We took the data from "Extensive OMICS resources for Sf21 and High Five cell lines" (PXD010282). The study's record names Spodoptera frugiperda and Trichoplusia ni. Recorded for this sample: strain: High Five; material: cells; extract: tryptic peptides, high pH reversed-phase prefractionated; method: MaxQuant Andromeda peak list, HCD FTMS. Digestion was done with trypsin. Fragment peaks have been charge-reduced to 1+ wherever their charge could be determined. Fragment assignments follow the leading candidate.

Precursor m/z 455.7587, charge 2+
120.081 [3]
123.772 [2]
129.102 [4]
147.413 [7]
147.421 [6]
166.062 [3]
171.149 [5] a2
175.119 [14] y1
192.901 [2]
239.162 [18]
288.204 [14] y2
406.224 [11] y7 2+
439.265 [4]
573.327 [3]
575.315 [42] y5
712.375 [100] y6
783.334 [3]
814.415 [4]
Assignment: VVHGTELR, probability 99%
Modifications: none
Chemical formula: C39H67N13O12
Calculated monoisotopic mass: 909.5032 Da
Explained intensity: 76%
Neutral mass: 909.503 Da
Termini: one end was not made by the enzyme
Residues the ladder does not order: G4-E6